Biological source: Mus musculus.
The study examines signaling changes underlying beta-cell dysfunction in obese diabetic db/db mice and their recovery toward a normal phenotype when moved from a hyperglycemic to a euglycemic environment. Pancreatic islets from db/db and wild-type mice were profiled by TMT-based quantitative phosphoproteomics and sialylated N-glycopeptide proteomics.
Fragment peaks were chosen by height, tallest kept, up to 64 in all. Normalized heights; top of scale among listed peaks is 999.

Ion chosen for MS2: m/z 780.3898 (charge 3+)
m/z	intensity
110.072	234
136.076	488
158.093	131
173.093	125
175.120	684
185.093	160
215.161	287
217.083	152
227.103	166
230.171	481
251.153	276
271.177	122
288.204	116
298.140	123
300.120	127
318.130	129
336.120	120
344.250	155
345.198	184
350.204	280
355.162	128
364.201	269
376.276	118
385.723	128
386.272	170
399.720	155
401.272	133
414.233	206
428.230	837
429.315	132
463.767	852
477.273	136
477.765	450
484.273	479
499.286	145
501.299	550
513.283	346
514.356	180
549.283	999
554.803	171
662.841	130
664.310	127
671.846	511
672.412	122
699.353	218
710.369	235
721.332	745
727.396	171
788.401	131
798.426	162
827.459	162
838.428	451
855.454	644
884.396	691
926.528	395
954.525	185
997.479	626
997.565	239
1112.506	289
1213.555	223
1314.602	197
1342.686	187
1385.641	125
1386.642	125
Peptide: [TMT6plex]-RN[Deamidated]PEAGVATTDLYGN[Deamidated]C[Carbamidomethyl]TLR, 99%
Modified residues: a TMT 6/10/11-plex tag on the N-terminus, deamidation on N2, deamidation on N15 and carbamidomethylation on C16 | Molecular formula: C95[13C]4H160N27[15N]O35S | Calculated monoisotopic mass: 2338.1426 Da | Error: +2.1 ppm | Taxon: Mus musculus
Peak assignments: Y immonium (136.076), y1-NH3 (158.093), internal AT (173.093), y1 (175.120), internal TD (217.083), internal PE (227.103), whole tag (230.171), b2^2 (251.153), y2-NH3 (271.177), y2 (288.204), internal PEA (298.140), internal TTD-H2O (300.120), internal TTD (318.130), internal YGN[Deamidated] (336.120), internal PEAG (355.162), b4^2 (364.201), b1 (386.272), b5^2 (399.720), b6^2 (428.230), b7^2 (477.765), b2-NH3 (484.273), b2 (501.299), b8^2 (513.283), y4 (549.283), b9-H2O^2 (554.803), b11-H2O^2 (662.841), y5 (664.310), b11^2 (671.846), b4-NH3 (710.369), y6 (721.332), b4 (727.396), b5 (798.426), a6 (827.459), b14^2 (838.428), b6 (855.454), y7 (884.396), a7 (926.528), b7 (954.525), y8 (997.479), y9 (1112.506), y10 (1213.555), y11 (1314.602), b11 (1342.686), y12 (1385.641), y12 isotope (1386.642)